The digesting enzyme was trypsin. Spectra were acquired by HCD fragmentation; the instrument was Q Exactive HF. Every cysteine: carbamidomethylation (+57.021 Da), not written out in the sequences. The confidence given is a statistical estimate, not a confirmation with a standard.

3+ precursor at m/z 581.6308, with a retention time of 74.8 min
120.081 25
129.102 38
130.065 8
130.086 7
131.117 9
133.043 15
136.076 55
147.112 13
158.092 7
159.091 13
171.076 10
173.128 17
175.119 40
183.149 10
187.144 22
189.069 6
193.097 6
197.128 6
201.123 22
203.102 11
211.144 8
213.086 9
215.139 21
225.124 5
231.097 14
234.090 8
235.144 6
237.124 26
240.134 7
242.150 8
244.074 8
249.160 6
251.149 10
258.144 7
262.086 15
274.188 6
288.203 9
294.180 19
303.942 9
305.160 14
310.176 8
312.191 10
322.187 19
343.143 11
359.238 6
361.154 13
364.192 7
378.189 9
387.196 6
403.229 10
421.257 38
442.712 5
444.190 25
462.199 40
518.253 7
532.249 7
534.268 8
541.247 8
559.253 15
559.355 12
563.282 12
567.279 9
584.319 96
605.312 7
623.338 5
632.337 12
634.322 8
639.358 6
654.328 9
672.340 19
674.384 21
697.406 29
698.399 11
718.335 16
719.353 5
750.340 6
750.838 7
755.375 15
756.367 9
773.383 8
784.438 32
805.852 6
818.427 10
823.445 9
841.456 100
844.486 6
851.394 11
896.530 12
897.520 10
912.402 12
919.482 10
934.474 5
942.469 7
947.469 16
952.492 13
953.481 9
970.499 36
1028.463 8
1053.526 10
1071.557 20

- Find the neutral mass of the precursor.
  1741.871 Da, which is the difference m/z − 1.00728 multiplied by 3.

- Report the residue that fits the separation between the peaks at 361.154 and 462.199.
  Observed 101.045, residue mass 101.048, matched to threonine (T).

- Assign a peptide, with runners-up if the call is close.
  CTVTPLTEGSLYVFR
Confidence: 99%

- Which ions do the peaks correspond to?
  [(175.12, "y1"), (322.19, "y2"), (421.26, "y3"), (584.32, "y4"), (697.41, "y5"), (784.44, "y6"), (841.46, "y7"), (970.50, "y8"), (1071.56, "y9"), (262.09, "b2"), (361.15, "b3"), (462.20, "b4"), (559.25, "b5"), (672.34, "b6"), (773.38, "b7"), (158.09, "y1-NH3"), (305.16, "y2-NH3"), (823.45, "y7-H2O"), (952.49, "y8-H2O"), (953.48, "y8-NH3"), (1053.53, "y9-H2O"), (632.34, "y11-H2O++"), (244.07, "b2-H2O"), (343.14, "b3-H2O"), (444.19, "b4-H2O"), (541.25, "b5-H2O"), (654.33, "b6-H2O"), (755.38, "b7-H2O"), (1028.46, "b10-H2O"), (133.04, "a1"), (234.09, "a2"), (173.13, "internal TV-CO"), (183.15, "internal PL-CO"), (187.14, "internal LT-CO"), (197.13, "internal LT-H2O"), (201.12, "internal TV"), (203.10, "internal TE-CO"), (211.14, "internal PL"), (213.09, "internal TE-H2O"), (215.14, "internal LT"), (231.10, "internal TE"), (240.13, "internal GSL-H2O"), (258.14, "internal GSL"), (294.18, "internal TPL-H2O"), (312.19, "internal TPL"), (120.08, "F immonium"), (136.08, "Y immonium")]

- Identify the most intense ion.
  The peak at m/z 841.456 is y7: the last 7 residues (GSLYVFR), charge 1+.

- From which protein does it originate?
  Titin (Ttn, A2ASS6), residues 15931 to 15945.